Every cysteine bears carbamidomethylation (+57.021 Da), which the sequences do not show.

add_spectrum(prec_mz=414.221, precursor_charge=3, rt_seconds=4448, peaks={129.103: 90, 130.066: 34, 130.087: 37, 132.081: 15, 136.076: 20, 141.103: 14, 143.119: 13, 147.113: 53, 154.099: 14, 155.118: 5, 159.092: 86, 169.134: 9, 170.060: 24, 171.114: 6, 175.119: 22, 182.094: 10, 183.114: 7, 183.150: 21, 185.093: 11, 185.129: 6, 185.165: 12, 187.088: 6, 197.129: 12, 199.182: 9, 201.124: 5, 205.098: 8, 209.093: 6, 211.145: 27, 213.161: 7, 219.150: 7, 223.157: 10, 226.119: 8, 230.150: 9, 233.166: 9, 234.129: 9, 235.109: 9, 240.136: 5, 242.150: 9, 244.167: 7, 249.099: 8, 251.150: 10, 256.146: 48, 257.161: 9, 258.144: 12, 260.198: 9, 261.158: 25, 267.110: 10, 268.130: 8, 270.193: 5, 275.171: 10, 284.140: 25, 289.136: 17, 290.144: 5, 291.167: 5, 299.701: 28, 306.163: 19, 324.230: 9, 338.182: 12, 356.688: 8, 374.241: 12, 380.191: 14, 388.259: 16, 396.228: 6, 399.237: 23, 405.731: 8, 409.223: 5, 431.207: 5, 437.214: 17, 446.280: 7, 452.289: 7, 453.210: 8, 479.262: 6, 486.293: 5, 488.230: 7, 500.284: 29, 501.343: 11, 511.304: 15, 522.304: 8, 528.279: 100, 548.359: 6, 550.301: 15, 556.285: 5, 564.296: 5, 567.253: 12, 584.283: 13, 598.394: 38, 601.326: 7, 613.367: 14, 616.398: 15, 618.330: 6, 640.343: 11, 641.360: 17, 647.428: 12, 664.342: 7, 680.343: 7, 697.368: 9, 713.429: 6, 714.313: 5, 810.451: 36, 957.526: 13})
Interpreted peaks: y(1) +K 147.113 | y(2) +N 261.158 | y(3) +I 374.241 | y(4) +H 511.304 | y(5) +E 640.343 | y(7) +GL 810.451 | y(7) 2+ 405.731 | y(8) +F 957.526 | y(8) 2+ 479.262 | b(2) +PW 284.140 | b(3) +F 431.207 | b(4) +G 488.230 | y(1)-H2O 129.103 | y(1)-NH3 130.087 | a(2) 256.146 | LEH internal 380.191 | GLEH internal 437.214 | imm. W 159.092
Peptide matches: {"PWFGLEHINK": "near certain, 99%"}
Theoretical neutral mass: 1239.6400 Da
Share of listed intensity explained: 33%
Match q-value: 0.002
Order not fixed by the main ion series: P1-W2

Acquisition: This one is from Bombyx mori. The sample: material: whole animal; time: pupa, day 3 post-pupation; stage: pupa. Proteolysis: trypsin. Which instrument and fragmentation? Orbitrap Exploris 480 and HCD.